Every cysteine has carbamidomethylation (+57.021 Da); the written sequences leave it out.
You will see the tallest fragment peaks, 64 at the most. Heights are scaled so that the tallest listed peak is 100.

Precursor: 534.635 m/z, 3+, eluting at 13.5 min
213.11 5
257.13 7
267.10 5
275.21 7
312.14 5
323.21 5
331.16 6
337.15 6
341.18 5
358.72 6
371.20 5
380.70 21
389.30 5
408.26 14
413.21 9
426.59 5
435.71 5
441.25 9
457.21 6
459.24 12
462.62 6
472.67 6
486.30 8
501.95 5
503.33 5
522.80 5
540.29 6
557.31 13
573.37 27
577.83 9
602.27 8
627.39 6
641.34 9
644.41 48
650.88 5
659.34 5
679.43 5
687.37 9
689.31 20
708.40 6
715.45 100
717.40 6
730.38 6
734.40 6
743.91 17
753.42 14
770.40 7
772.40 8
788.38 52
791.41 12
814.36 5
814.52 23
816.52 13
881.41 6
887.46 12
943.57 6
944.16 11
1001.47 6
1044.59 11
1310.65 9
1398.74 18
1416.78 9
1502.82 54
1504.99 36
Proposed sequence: VSDKQTEVAAANIKK
Match confidence: 99%
Mods: none
Theoretical neutral mass: 1600.8784 Da
Bonds covered: 10 of 14
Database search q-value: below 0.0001
Observed mass: 1600.883 Da
Residues whose order the peaks leave open: K4-Q5, A11-I13
Peak identities:
275.21 y2
573.37 y5
644.41 y6
715.45 y7
814.52 y8
943.57 y9
1044.59 y10
522.80 y10(2+)
650.88 y12(2+)
708.40 y13(2+)
1502.82 y14
659.34 b6
788.38 b7
887.46 b8
627.39 y6-17
577.83 y11-18(2+)
1398.74 y13-17
641.34 b6-18
435.71 b8-17(2+)
1310.65 b13-17
331.16 internal-SDK
371.20 internal-EVAA

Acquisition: organism=Flavobacterium johnsoniae. Peptides were produced with trypsin as the protease. Instrument | timsTOF Pro.